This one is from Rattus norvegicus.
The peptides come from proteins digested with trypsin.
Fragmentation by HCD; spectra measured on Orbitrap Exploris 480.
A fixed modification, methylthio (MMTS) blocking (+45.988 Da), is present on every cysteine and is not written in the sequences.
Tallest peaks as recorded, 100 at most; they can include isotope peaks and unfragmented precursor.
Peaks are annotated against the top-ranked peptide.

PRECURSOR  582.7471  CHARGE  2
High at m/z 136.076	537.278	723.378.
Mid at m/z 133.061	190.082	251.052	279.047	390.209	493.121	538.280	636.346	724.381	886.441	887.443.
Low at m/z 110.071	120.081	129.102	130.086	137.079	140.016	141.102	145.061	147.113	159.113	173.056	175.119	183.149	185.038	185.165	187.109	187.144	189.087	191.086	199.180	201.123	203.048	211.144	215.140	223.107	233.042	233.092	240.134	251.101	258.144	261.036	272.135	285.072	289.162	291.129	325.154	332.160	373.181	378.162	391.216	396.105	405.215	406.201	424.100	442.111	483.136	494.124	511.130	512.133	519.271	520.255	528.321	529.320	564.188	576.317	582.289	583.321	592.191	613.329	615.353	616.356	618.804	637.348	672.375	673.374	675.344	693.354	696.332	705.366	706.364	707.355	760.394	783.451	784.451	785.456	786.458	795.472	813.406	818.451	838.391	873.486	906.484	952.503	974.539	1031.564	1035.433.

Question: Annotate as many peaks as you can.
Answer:
| m/z | ion |
|---|---|
| 175.119 | y1 +R |
| 289.162 | y2 +N |
| 390.209 | y3 +T |
| 537.278 | y4 +F |
| 636.346 | y5 +V |
| 723.378 | y6 +S |
| 886.441 | y7 +Y |
| 1035.433 | y8 +C |
| 279.047 | b2 +EC |
| 442.111 | b3 +Y |
| 272.135 | y2-NH3 |
| 373.181 | y3-NH3 |
| 519.271 | y4-H2O |
| 520.255 | y4-NH3 |
| 705.366 | y6-H2O |
| 261.036 | b2-H2O |
| 424.100 | b3-H2O |
| 511.130 | b4-H2O |
| 251.052 | a2 |
| 159.113 | internal SV-CO |
| 187.109 | internal SV |
| 223.107 | internal YS-CO |
| 233.092 | internal YS-H2O |
| 251.101 | internal YS |
| 120.081 | imm(F) |
| 136.076 | imm(Y) |
| 137.079 | imm(Y) M+1 |
| 391.216 | y3 M+1 |
| 512.133 | b4-H2O M+1 |
| 538.280 | y4 M+1 |
| 637.348 | y5 M+1 |
| 706.364 | y6-H2O M+1 |
| 724.381 | y6 M+1 |
| 887.443 | y7 M+1 |

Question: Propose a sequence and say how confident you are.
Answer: ECYSVFTNR (prob. 99%)

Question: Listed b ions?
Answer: b2 and b3.

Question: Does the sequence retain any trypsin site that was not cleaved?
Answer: Zero.

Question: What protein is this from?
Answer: Cytochrome P450 3A18 (Cyp3a18, Q64581), residues 97 to 105.